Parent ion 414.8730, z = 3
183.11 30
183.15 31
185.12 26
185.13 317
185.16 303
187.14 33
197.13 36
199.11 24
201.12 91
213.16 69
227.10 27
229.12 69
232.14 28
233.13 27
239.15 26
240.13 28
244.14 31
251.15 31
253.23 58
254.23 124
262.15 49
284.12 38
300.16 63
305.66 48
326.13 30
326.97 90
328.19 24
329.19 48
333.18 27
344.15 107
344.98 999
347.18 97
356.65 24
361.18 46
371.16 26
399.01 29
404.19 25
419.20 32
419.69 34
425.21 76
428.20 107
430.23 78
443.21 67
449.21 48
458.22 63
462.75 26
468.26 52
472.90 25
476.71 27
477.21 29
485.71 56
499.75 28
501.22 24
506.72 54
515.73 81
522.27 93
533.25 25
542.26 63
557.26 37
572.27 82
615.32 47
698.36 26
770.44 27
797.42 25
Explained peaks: [(262.15, "y2 +SR"), (425.21, "y3 +Y"), (522.27, "y4 +P"), (458.22, "y7++ +LLE(ca)"), (515.73, "y8++ +D"), (572.27, "y9++ +I"), (213.16, "b2 +VI"), (328.19, "b3 +D"), (244.14, "y2-H2O"), (449.21, "y7-H2O++"), (506.72, "y8-H2O++"), (185.16, "a2")]
Match: VIDLLEPYSR with a calcium ion in place of two protons (+37.947 Da); the site is not settled, probability 90%
From protein: ATP synthase subunit beta 2 (atpD2, Q8KAC9)
Species: Chlorobaculum tepidum
Neutral mass: 1241.597 Da

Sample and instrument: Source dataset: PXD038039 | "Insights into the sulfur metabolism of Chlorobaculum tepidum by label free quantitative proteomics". Sample: Chlorobaculum tepidum TLS. Sample conditions: material: whole cell lysate; time: 40 hours post incubation. The protease used was trypsin. Tandem mass spectra were obtained by HCD.